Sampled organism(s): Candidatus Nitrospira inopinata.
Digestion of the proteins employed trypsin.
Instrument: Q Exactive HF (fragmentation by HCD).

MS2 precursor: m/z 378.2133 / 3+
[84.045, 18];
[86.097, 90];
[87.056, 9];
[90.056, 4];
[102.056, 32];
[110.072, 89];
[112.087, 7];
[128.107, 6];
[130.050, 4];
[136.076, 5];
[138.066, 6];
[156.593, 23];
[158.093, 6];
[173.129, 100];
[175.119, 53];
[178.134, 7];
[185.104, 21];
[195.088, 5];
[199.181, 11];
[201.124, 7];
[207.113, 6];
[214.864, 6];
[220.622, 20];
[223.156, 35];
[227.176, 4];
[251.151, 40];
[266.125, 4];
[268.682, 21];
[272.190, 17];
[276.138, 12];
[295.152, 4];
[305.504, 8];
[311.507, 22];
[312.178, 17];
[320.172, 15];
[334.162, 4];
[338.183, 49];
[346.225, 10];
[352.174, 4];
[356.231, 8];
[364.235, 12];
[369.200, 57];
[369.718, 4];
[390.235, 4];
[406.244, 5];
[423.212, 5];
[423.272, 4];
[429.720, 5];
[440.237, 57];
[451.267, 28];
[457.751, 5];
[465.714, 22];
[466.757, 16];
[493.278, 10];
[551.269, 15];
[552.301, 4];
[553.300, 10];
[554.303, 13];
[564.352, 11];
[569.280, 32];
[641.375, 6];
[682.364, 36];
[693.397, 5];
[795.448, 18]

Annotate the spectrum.
E-H2O immonium	84.045
L/I immonium	86.097
E immonium	102.056
H immonium	110.072
R-NH3 immonium	112.087
y(2)++	156.593
y(1)-NH3	158.093
a(2)	173.129
y(1)	175.119
y(3)++	185.104
GH internal	195.088
LL-CO internal	199.181
b(2)	201.124
y(4)++	220.622
IH-CO internal	223.156
LL internal	227.176
IH internal	251.151
AGH internal	266.125
y(5)-H2O++	276.138
y(2)-NH3	295.152
y(8)+++	311.507
y(2)	312.178
b(3)-H2O	320.172
b(3)	338.183
y(3)-NH3	352.174
IHL internal	364.235
y(3)	369.200
y(4)-NH3	423.212
a(4)	423.272
y(4)	440.237
b(4)	451.267
y(8)-H2O++	457.751
y(8)++	466.757
HLLE internal	493.278
y(5)-H2O	551.269
b(5)	564.352
y(5)	569.280
y(6)	682.364
b(6)	693.397
y(7)	795.448

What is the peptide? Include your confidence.
SIHLLEAGHR [very high, 99%]